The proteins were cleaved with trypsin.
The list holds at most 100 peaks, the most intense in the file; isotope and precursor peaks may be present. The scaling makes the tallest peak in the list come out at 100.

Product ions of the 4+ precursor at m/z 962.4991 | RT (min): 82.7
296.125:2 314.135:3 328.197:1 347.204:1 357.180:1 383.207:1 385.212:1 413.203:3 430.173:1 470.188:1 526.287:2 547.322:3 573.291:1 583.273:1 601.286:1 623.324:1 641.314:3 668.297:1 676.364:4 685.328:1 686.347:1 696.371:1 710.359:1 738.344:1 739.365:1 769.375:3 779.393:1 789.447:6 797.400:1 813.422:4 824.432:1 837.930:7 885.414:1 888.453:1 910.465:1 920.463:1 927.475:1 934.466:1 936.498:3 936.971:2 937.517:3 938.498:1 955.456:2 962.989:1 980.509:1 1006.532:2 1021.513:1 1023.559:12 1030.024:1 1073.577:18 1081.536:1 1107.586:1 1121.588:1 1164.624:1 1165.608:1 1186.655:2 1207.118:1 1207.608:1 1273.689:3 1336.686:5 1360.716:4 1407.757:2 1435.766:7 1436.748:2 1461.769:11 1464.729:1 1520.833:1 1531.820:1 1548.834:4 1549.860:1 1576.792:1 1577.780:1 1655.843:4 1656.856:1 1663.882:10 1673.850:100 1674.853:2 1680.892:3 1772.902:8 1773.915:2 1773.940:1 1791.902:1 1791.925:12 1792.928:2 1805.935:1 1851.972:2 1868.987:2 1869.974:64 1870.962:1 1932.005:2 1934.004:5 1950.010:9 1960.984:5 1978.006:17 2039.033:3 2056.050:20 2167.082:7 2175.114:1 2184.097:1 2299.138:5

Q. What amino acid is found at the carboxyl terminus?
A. R (arginine).

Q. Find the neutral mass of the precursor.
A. 3845.967 Da; that is (m/z − 1.00728) times 4.

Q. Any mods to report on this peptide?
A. No, none to report.

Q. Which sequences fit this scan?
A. AKQNNEKPIPSEVLDQWPVPDTSSIHFIESLTAR
ID confidence: confident, 99%
Lower-ranked matches: nothing close

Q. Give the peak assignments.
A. 1673.850 y15; 1869.974 y17; 2056.050 y18; 1073.577 y9; 1978.006 b17; 1791.925 b16; 1023.559 b9; 1461.769 y13; 1950.010 a17; 1435.766 b13; 2167.082 y19-NH3; 789.447 y7; 2299.138 y20; 1960.984 b17-NH3; 1336.686 b12; 1548.834 b14; 813.422 b7; 1655.843 y15-H2O; 1360.716 y12; 676.364 y6; 314.135 int. PSE; 641.314 int. PSEVLD; 413.203 int. PSEV; 1273.689 y11; 547.322 y5; 2039.033 y18-NH3; 1792.928 b16 iso1; 1407.757 a13; 1674.853 y15 iso1; 1851.972 y17-H2O; 1006.532 b9-NH3; 1186.655 y10; 526.287 int. PSEVL; 296.125 int. PSE-H2O; 685.328 b6; 383.207 int. WPV; 1870.962 y17 iso1; 980.509 b17-H2O²⁺; 1656.856 y15-H2O iso1; 1576.792 y14; 2184.097 y19; 1531.820 b14-NH3; 668.297 b6-NH3; 328.197 b3; 430.173 int. DQW; 347.204 y3; 601.286 int. PDTSSI

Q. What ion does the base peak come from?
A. What appears at m/z 1673.850 is y15, namely the last 15 residues (PDTSSIHFIESLTAR), charge 1+.

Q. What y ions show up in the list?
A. y3, y5, y6, y7, y9, y10, y11, y12, y13, y14, y15, y17, y18, y19 and y20.

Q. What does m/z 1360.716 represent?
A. The identity of the m/z 1360.716 peak is y12: the last 12 residues (SSIHFIESLTAR), charge 1+.